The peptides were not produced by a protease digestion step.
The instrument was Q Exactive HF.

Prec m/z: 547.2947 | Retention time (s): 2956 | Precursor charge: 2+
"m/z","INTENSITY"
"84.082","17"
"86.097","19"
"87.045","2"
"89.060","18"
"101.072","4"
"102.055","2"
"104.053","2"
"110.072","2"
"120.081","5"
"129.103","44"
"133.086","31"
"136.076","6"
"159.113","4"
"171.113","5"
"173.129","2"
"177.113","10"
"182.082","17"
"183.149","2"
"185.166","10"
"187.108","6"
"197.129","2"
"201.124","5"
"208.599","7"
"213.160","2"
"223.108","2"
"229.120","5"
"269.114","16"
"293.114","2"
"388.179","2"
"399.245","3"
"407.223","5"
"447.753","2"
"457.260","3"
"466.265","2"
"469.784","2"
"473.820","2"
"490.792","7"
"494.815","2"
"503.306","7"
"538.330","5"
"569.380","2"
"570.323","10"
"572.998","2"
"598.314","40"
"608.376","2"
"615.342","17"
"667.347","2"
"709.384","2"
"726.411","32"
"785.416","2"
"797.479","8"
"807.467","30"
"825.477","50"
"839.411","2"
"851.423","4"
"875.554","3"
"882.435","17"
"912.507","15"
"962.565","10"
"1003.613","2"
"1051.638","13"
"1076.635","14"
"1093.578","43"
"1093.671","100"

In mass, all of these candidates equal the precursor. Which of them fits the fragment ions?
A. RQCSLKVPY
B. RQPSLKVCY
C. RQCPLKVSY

RQCPLKVSY, candidate C.

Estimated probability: 99%
Explained peaks: y(1) = 182.082, y(2) = 269.114, b(3) = 388.179, b(5) = 598.314, b(6) = 726.411, b(7) = 825.477, b(8) = 912.507, b(6)-NH3 = 709.384, b(7)-H2O = 807.467, b(8)-H2O^2 = 447.753, a(5) = 570.323, a(7) = 797.479, prec = 1093.578, Imm-K-NH3 = 84.082, Imm-L/I = 86.097, Imm-Q = 101.072, Imm-Y = 136.076